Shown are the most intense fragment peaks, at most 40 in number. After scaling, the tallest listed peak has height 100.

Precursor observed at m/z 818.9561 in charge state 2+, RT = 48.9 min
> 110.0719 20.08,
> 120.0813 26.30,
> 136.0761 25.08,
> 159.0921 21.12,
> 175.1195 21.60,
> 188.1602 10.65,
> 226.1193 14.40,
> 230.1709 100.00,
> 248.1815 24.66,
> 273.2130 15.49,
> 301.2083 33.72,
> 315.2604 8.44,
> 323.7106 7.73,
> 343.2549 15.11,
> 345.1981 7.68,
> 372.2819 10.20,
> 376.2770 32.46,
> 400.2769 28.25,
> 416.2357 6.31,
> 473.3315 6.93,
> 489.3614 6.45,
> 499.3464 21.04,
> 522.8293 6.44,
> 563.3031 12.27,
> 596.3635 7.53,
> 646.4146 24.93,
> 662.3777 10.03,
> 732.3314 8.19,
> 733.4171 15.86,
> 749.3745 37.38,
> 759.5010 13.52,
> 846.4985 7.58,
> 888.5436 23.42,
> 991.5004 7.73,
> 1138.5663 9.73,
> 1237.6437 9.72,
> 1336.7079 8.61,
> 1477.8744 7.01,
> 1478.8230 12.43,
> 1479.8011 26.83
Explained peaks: 230.17 tag ion; 749.37 y5; 301.21 b1; 400.28 b2; 120.08 immonium F; 136.08 immonium Y; 646.41 b4; 888.54 b6; 175.12 y1; 159.09 immonium W; 499.35 b3; 273.21 a1; 226.12 int(PQ); 759.50 b5; 372.28 a2; 1138.57 y8; 1237.64 y9; 1336.71 y10; 991.50 y7
Best hit: (+229.16)-AVVFLEPQWYR [99%]
Modified residues: a TMT 6/10/11-plex tag on the N-terminus | Chemical formula: C77[13C]4H118N17[15N]O18 | Share of listed intensity explained: 63% | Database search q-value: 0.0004 | Protein match: Low affinity immunoglobulin gamma Fc region receptor III-A (FCGR3A, P08637) | Protein positions: 26-36 | Species: Homo sapiens | Neutral mass: 1635.898 Da | Order not fixed by the main ion series: P7-Y10

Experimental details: The sample is from Homo sapiens. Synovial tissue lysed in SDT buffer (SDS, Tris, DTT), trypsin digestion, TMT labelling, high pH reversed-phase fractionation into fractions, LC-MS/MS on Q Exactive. Sample conditions: run type: fraction series; material: synovial tissue; mixed groups: rheumatoid arthritis pools and osteoarthritis pools; extract: high pH reversed-phase peptide fraction. enzyme=trypsin. These are HCD spectra acquired on Q Exactive.